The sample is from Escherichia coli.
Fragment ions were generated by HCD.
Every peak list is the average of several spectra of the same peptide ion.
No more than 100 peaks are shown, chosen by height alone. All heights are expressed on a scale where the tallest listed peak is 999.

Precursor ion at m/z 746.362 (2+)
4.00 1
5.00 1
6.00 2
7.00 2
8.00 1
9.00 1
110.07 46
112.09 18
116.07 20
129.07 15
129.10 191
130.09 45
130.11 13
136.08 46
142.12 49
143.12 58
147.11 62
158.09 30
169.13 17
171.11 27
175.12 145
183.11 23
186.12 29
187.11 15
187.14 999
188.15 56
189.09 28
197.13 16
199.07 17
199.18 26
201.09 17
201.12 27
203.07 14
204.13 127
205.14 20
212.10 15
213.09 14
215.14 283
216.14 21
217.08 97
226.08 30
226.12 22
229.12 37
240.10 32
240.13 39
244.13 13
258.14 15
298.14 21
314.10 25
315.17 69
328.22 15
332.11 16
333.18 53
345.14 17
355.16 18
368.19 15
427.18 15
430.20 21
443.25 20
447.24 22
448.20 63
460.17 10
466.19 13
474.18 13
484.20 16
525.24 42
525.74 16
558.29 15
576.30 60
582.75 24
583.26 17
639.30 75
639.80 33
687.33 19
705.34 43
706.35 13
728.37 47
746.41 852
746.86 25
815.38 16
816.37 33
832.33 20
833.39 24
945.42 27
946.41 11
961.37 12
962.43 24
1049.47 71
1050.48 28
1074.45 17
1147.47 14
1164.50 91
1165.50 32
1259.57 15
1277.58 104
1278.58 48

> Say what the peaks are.
m/z 129.10: y1-H2O
m/z 130.09: y1-NH3
m/z 130.11: y1-H2O isotope
m/z 147.11: y1
m/z 186.12: y2-H2O
m/z 187.11: y2-NH3
m/z 187.14: a2
m/z 188.15: a2 isotope
m/z 189.09: SE-CO internal
m/z 197.13: b2-H2O
m/z 199.07: SE-H2O internal
m/z 201.12: LD-CO internal
m/z 203.07: DS internal
m/z 204.13: y2
m/z 205.14: y2 isotope
m/z 215.14: b2
m/z 216.14: b2 isotope
m/z 217.08: SE internal
m/z 229.12: LD internal
m/z 240.13: EK-H2O internal
m/z 244.13: KD internal
m/z 258.14: EK internal
m/z 314.10: DSE-H2O internal
m/z 315.17: y3-H2O
m/z 328.22: b3
m/z 332.11: DSE internal
m/z 333.18: y3
m/z 345.14: SEQ internal
m/z 430.20: y4-H2O
m/z 443.25: b4
m/z 448.20: y4
m/z 460.17: DSEQ internal
m/z 474.18: SEQE internal
m/z 525.24: y9(2+)
m/z 525.74: y9(2+) isotope
m/z 558.29: y5-H2O
m/z 576.30: y5
m/z 582.75: y10(2+)
m/z 583.26: y10(2+) isotope
m/z 639.30: y11(2+)
m/z 639.80: y11(2+) isotope
m/z 687.33: y6-H2O
m/z 705.34: y6
m/z 706.35: y6 isotope
m/z 815.38: y7-H2O
m/z 816.37: y7-NH3
m/z 833.39: y7
m/z 945.42: y8-NH3
m/z 946.41: y8-NH3 isotope
m/z 1049.47: y9
m/z 1050.48: y9 isotope
m/z 1147.47: y10-NH3
m/z 1164.50: y10
m/z 1165.50: y10 isotope
m/z 1259.57: y11-H2O
m/z 1277.58: y11
m/z 1278.58: y11 isotope

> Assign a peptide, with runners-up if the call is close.
TILDSEQEKDEGK (99%)

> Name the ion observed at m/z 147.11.
m/z 147.11 corresponds to y1, i.e. the last residue (K), charge 1+.

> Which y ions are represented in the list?
y1, y2, y3, y4, y5, y6, y7, y9, y10 and y11.